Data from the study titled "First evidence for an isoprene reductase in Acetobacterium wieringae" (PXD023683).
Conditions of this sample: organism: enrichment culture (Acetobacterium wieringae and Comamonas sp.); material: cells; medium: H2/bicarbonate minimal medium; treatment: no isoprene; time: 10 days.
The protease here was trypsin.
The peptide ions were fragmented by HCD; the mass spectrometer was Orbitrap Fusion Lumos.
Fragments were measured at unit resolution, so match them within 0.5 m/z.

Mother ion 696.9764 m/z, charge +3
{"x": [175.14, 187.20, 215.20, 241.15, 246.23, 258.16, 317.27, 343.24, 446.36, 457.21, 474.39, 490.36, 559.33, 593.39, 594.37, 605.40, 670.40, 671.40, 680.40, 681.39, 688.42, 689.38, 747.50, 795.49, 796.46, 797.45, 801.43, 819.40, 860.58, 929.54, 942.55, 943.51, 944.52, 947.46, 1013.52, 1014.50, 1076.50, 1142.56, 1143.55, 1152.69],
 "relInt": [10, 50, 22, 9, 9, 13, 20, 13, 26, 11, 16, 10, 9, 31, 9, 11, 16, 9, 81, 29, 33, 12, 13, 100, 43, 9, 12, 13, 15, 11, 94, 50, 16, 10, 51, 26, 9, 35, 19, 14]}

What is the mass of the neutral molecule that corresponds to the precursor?
Computed: 2087.907 Da. Method: (m/z − 1.00728) × 3.

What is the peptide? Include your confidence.
#1 TIQTDEMQEAFDSFEAAR (confidence 99%)

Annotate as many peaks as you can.
| m/z | ion |
|---|---|
| 175.14 | y1 |
| 187.20 | a2 |
| 215.20 | b2 |
| 246.23 | y2 |
| 317.27 | y3 |
| 343.24 | b3 |
| 446.36 | y4 |
| 474.39 | b8^2 |
| 559.33 | b5 |
| 593.39 | y5 |
| 594.37 | y5 13C |
| 670.40 | b6-18 |
| 680.40 | y6 |
| 681.39 | y6 13C |
| 688.42 | b6 |
| 689.38 | b6 13C |
| 795.49 | y7 |
| 796.46 | y7 13C |
| 801.43 | b7-18 |
| 819.40 | b7 |
| 942.55 | y8 |
| 943.51 | y8 13C |
| 947.46 | b8 |
| 1013.52 | y9 |
| 1014.50 | y9 13C |
| 1076.50 | b9 |
| 1142.56 | y10 |
| 1143.55 | y10 13C |

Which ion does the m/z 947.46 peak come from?
mz=947.46; ion=b8; description=the first 8 residues (TIQTDEMQ), charge 1+

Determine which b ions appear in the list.
b2, b3, b5, b6, b7, b8 and b9.

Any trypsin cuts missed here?
Missed sites: 0.

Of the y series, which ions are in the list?
y1, y2, y3, y4, y5, y6, y7, y8, y9 and y10.